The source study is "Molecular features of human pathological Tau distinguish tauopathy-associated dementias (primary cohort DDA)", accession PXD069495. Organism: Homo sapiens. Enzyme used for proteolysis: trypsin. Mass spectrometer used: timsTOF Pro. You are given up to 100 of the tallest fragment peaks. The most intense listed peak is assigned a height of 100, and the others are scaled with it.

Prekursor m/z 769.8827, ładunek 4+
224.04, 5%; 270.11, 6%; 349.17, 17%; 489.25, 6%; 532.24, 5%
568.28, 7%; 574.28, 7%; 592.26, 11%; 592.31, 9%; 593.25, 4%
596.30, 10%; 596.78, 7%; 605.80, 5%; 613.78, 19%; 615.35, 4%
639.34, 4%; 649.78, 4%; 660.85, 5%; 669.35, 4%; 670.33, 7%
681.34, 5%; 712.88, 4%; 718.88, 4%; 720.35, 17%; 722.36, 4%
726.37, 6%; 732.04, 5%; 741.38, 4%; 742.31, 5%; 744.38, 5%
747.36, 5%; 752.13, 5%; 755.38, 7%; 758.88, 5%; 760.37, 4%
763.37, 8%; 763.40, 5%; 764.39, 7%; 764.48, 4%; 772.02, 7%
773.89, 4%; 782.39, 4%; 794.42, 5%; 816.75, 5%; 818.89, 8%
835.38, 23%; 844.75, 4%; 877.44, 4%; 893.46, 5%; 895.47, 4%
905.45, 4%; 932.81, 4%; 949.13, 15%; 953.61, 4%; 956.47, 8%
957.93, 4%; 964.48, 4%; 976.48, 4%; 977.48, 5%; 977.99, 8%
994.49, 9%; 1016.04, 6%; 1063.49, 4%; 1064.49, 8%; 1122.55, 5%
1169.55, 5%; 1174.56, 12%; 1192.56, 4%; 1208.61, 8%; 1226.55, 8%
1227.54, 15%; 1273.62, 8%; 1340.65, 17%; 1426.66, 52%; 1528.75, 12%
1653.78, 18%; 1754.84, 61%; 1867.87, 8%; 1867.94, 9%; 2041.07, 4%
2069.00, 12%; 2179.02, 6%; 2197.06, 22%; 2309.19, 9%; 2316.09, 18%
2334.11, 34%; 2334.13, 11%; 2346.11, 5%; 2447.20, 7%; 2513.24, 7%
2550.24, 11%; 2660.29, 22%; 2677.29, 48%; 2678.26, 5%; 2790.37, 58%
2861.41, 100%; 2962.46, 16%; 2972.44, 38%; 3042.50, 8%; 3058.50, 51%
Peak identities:
- 349.17: y2 +C(pam)R
- 592.26: y4 +QD
- 720.35: y5 +K
- 835.38: y6 +D
- 1063.49: y8 +EV
- 532.24: y8^2+
- 1226.55: y9 +Y
- 613.78: y9^2+
- 670.33: y10^2+ +I
- 1426.66: y11 +S
- 763.37: y12^2+ +V
- 1653.78: y13 +Q
- 1754.84: y14 +T
- 1867.94: y15 +I
- 977.99: y16^2+ +S
- 2069.00: y17 +N
- 2197.06: y18 +Q
- 2334.11: y19 +H
- 2447.20: y20 +L
- 2677.29: y22 +ET
- 2790.37: y23 +L
- 2861.41: y24 +A
- 2962.46: y25 +T
- 1122.55: b10
- 818.89: y13-NH3^2+
- 2179.02: y18-H2O
- 2316.09: y19-H2O
- 2660.29: y22-NH3
- 270.11: b3-NH3
- 726.37: b7-NH3
- 1192.56: b11-NH3
- 596.30: b11-H2O^2+
- 596.78: b11-NH3^2+
Leading candidate: NTALETLHQNSITQVSIYEVDKQDC(pam)R (0.99)
Modified residues: propionamide on C25; Elemental formula: C129H210N38O47S; Calculated monoisotopic mass: 3075.4931 Da; Explained intensity: 57%; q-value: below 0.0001; Organism: Homo sapiens; Neutral mass: 3075.502 Da; Stretches of unproven order: E5-T6, E19-V20, Q23-D24, C25-R26